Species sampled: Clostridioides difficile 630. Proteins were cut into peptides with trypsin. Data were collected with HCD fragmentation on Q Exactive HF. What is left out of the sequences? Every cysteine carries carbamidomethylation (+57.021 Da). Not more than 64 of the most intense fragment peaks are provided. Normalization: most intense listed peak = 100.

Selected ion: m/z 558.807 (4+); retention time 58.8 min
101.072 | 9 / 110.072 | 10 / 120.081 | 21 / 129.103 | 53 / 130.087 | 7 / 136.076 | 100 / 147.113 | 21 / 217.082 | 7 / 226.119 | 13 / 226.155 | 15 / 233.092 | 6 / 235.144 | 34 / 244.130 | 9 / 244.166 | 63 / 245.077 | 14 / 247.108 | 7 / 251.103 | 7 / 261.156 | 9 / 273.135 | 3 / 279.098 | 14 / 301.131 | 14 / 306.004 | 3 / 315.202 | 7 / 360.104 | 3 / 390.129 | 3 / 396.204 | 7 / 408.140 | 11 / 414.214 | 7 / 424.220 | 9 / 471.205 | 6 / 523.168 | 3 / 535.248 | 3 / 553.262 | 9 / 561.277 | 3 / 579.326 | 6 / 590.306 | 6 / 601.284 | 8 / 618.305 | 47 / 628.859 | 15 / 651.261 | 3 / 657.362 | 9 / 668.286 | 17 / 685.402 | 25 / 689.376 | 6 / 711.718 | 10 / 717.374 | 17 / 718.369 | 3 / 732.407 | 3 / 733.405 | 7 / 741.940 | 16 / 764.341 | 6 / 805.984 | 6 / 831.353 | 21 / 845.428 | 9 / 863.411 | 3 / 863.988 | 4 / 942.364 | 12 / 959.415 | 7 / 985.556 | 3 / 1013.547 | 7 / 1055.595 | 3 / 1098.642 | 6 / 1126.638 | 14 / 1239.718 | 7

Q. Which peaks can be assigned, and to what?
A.
- y1 +K, 147.113
- y2 +P, 244.166
- y3 +A, 315.202
- y10++, 579.326
- y11++ +V, 628.859
- y12++ +I, 685.402
- y13++ +I, 741.940
- y14++ +K, 805.984
- y17+++ +DED, 657.362
- y18+++ +Y, 711.718
- b7, 863.411
- y1-H2O, 129.103
- y1-NH3, 130.087
- y2-H2O, 226.155
- a2, 235.144
- internal DE-CO, 217.082
- internal DK, 244.130
- internal DE, 245.077
- internal YD-CO, 251.103
- internal YD, 279.098
- internal DED, 360.104
- internal YDE-H2O, 390.129
- internal YDE, 408.140
- internal YDED, 523.168
- imm(Q), 101.072
- imm(F), 120.081
- imm(Y), 136.076

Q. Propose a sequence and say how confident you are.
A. VYDEDKIIVVRPNTQFAPK - 0.99
Looks chimeric with: HYLFGVQYDEYNK (3+, m/z 559.26): y2 261.156, b2 301.131, b3 414.214, y3 424.220, y4 553.262, b5 618.305, y5 668.286, b6 717.374, y6 831.353, b7 845.428, y7 959.415